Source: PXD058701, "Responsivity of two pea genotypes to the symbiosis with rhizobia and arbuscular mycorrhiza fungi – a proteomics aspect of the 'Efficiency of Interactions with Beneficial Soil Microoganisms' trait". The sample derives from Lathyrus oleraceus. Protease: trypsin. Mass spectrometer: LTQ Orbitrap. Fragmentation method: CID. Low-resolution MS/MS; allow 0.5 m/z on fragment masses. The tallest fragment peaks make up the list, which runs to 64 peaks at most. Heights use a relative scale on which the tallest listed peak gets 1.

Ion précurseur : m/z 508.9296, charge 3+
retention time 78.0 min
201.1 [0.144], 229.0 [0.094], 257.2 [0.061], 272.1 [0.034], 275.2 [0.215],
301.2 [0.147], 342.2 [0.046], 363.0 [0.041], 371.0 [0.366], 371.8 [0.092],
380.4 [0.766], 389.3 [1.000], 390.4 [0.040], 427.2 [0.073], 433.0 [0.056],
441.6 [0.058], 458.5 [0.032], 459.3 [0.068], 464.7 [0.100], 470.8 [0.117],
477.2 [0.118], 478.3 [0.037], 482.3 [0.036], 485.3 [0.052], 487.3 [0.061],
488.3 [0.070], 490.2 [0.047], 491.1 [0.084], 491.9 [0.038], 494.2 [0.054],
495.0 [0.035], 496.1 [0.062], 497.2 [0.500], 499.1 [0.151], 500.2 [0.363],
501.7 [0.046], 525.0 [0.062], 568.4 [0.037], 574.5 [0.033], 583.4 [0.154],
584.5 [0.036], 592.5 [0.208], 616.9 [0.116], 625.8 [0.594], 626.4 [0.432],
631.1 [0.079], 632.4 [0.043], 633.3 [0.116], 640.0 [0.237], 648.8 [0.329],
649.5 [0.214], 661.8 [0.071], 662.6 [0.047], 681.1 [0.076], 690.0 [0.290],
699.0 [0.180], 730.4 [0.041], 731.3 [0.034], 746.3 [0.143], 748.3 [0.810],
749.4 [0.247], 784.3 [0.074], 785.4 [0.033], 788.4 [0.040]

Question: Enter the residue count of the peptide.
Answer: The peptide has 12 residues.

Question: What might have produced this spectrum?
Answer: DLLYKDYHSDKK 98%

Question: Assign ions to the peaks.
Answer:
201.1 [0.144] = a2+, 229.0 [0.094] = b2+, 257.2 [0.061] = n/a, 272.1 [0.034] = n/a, 275.2 [0.215] = y2+,
301.2 [0.147] = n/a, 342.2 [0.046] = b3+, 363.0 [0.041] = n/a, 371.0 [0.366] = n/a, 371.8 [0.092] = n/a,
380.4 [0.766] = n/a, 389.3 [1.000] = y6++, 390.4 [0.040] = n/a, 427.2 [0.073] = n/a, 433.0 [0.056] = n/a,
441.6 [0.058] = n/a, 458.5 [0.032] = n/a, 459.3 [0.068] = n/a, 464.7 [0.100] = n/a, 470.8 [0.117] = y11+++,
477.2 [0.118] = y4+, 478.3 [0.037] = y4+ 13C, 482.3 [0.036] = n/a, 485.3 [0.052] = n/a, 487.3 [0.061] = n/a,
488.3 [0.070] = n/a, 490.2 [0.047] = n/a, 491.1 [0.084] = n/a, 491.9 [0.038] = n/a, 494.2 [0.054] = n/a,
495.0 [0.035] = n/a, 496.1 [0.062] = n/a, 497.2 [0.500] = n/a, 499.1 [0.151] = n/a, 500.2 [0.363] = n/a,
501.7 [0.046] = n/a, 525.0 [0.062] = n/a, 568.4 [0.037] = b9++, 574.5 [0.033] = n/a, 583.4 [0.154] = y9-H2O++,
584.5 [0.036] = n/a, 592.5 [0.208] = y9++, 616.9 [0.116] = b10-H2O++, 625.8 [0.594] = b10++, 626.4 [0.432] = n/a,
631.1 [0.079] = n/a, 632.4 [0.043] = n/a, 633.3 [0.116] = b5+, 640.0 [0.237] = y10-H2O++, 648.8 [0.329] = y10++,
649.5 [0.214] = n/a, 661.8 [0.071] = n/a, 662.6 [0.047] = n/a, 681.1 [0.076] = n/a, 690.0 [0.290] = b11++,
699.0 [0.180] = n/a, 730.4 [0.041] = n/a, 731.3 [0.034] = n/a, 746.3 [0.143] = n/a, 748.3 [0.810] = b6+,
749.4 [0.247] = b6+ 13C, 784.3 [0.074] = n/a, 785.4 [0.033] = n/a, 788.4 [0.040] = n/a

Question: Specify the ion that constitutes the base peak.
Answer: Identity of m/z 389.3: y6++ - the last 6 residues (YHSDKK), charge 2+.

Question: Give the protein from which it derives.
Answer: Outer plastidial membrane protein porin (POR1, P42054, Pisum sativum), residues 17 to 28; it is shared, with other genes numbering 2.

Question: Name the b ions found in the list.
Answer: b2, b3, b5, b6, b9, b10 and b11.